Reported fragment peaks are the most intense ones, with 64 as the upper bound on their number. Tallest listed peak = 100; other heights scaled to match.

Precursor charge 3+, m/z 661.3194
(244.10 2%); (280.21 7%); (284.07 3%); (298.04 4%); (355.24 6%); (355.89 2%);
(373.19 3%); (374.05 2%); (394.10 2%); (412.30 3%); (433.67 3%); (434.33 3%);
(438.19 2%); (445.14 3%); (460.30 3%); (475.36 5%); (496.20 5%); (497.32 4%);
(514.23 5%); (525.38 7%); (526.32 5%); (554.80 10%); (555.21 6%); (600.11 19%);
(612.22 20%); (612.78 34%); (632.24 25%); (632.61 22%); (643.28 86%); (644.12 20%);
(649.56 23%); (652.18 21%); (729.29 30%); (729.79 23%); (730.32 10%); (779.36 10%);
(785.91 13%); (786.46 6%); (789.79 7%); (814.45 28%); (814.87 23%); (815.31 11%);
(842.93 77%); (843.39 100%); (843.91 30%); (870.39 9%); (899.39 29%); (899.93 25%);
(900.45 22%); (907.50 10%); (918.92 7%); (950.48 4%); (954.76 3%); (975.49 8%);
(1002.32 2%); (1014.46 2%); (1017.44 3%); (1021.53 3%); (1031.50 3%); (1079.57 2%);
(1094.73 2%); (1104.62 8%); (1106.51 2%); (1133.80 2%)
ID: SPLGGIFSDIEHNHCVEK 0.99
Monoisotopic mass: 1980.9364 Da; Protein's organism: Saccharomyces cerevisiae; Observed mass: 1980.936 Da
Peak annotations:
(244.10 2%) (unassigned); (280.21 7%) (b3-H2O+); (284.07 3%) (unassigned); (298.04 4%) (b3+); (355.24 6%) (b4+); (355.89 2%) (unassigned);
(373.19 3%) (unassigned); (374.05 2%) (unassigned); (394.10 2%) (unassigned); (412.30 3%) (b5+); (433.67 3%) (y7++); (434.33 3%) (unassigned);
(438.19 2%) (unassigned); (445.14 3%) (unassigned); (460.30 3%) (y4-H2O+); (475.36 5%) (unassigned); (496.20 5%) (unassigned); (497.32 4%) (unassigned);
(514.23 5%) (unassigned); (525.38 7%) (b6+); (526.32 5%) (unassigned); (554.80 10%) (y9++); (555.21 6%) (unassigned); (600.11 19%) (y16+++);
(612.22 20%) (y10++); (612.78 34%) (unassigned); (632.24 25%) (unassigned); (632.61 22%) (y17+++); (643.28 86%) (unassigned); (644.12 20%) (unassigned);
(649.56 23%) (unassigned); (652.18 21%) (unassigned); (729.29 30%) (y6+); (729.79 23%) (y12++); (730.32 10%) (unassigned); (779.36 10%) (unassigned);
(785.91 13%) (y13++); (786.46 6%) (unassigned); (789.79 7%) (unassigned); (814.45 28%) (y14++); (814.87 23%) (unassigned); (815.31 11%) (unassigned);
(842.93 77%) (y15++); (843.39 100%) (unassigned); (843.91 30%) (unassigned); (870.39 9%) (unassigned); (899.39 29%) (y16++); (899.93 25%) (unassigned);
(900.45 22%) (unassigned); (907.50 10%) (unassigned); (918.92 7%) (unassigned); (950.48 4%) (unassigned); (954.76 3%) (unassigned); (975.49 8%) (unassigned);
(1002.32 2%) (unassigned); (1014.46 2%) (unassigned); (1017.44 3%) (unassigned); (1021.53 3%) (unassigned); (1031.50 3%) (unassigned); (1079.57 2%) (unassigned);
(1094.73 2%) (unassigned); (1104.62 8%) (unassigned); (1106.51 2%) (unassigned); (1133.80 2%) (unassigned)

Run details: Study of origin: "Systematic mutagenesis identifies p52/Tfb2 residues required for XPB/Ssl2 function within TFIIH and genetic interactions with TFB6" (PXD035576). The sample analysed here came from Saccharomyces cerevisiae. Experimental condition: material: Rad3-protein A immunoprecipitate (TFIIH) from whole-cell extract; medium: CSM minus leucine; extract: IgG pull-down, TEV elution, trypsin digest. Cleaved with trypsin. Data were collected on Orbitrap Eclipse. Fragments were measured at unit resolution, so match them within 0.5 m/z.